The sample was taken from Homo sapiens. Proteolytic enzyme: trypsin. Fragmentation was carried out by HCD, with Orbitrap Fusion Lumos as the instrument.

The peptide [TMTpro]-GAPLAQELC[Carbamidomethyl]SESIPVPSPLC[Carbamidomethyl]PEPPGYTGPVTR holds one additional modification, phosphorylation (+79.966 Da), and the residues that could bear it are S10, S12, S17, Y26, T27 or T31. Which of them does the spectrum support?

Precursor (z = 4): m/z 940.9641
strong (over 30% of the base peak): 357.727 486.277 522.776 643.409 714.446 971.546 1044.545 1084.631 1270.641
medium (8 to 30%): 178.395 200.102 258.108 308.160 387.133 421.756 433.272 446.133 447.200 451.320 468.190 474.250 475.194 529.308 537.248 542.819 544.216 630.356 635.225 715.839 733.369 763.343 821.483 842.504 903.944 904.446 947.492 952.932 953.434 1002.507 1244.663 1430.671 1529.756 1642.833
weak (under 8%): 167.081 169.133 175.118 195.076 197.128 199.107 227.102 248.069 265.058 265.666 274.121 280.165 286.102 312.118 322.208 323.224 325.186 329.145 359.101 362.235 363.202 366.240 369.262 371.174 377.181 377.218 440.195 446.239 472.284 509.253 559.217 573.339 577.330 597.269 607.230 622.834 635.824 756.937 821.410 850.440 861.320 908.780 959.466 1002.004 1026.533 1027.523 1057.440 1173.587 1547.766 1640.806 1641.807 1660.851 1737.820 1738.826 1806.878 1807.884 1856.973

The fragment evidence, y17^2 at 952.932, b12 at 1547.766 and b13 at 1660.851, agrees with S17 but not with S12. Checked against y17^2 at 952.932, b12 at 1547.766 and b13 at 1660.851: S17 fits, no fit for S10. Supporting ion data: y10^2 at 522.776, y10 at 1044.545 and y12 at 1270.641. Fit: S17, not Y26. Localized to S17: [TMTpro]-GAPLAQELC[Carbamidomethyl]SESIPVPS[Phospho]PLC[Carbamidomethyl]PEPPGYTGPVTR.

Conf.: secure, 99%
Ions assigned: 169.133 -> internal PV-CO | 175.118 -> y1 | 197.128 -> internal PV | 199.107 -> internal PE-CO | 200.102 -> internal AQ | 227.102 -> internal PE | 248.069 -> internal C[Carbamidomethyl]S | 258.108 -> internal QE | 265.058 -> internal PS[Phospho] | 274.121 -> internal LC[Carbamidomethyl] | 329.145 -> internal AQE | 362.235 -> b1 | 371.174 -> internal PLC[Carbamidomethyl] | 387.133 -> internal C[Carbamidomethyl]PE | 433.272 -> b2 | 472.284 -> y4 | 474.250 -> y9^2 | 475.194 -> internal PS[Phospho]PL | 522.776 -> y10^2 | 529.308 -> y5 | 597.269 -> internal PLC[Carbamidomethyl]PE | 630.356 -> y6 | 635.225 -> internal PS[Phospho]PLC[Carbamidomethyl] | 635.824 -> y12^2 | 643.409 -> b4 | 714.446 -> b5 | 715.839 -> y13^2 | 842.504 -> b6 | 850.440 -> y8 | 903.944 -> y17-H3PO4^2 | 904.446 -> y17-H3PO4^2 iso1 | 947.492 -> y9 | 952.932 -> y17^2 | 953.434 -> y17^2 iso1 | 971.546 -> b7 | 1002.004 -> y19-H3PO4^2 | 1002.507 -> y19-H3PO4^2 iso1 | 1026.533 -> y10-H2O | 1027.523 -> y10-NH3 | 1044.545 -> y10 | 1084.631 -> b8 | 1173.587 -> y11 | 1244.663 -> b9 | 1270.641 -> y12 | 1430.671 -> y13 | 1529.756 -> b12-H2O | 1547.766 -> b12 | 1640.806 -> y15 | 1641.807 -> y15 iso1 | 1642.833 -> b13-H2O | 1660.851 -> b13 | 1806.878 -> y17-H3PO4 | 1807.884 -> y17-H3PO4 iso1 | 1856.973 -> b15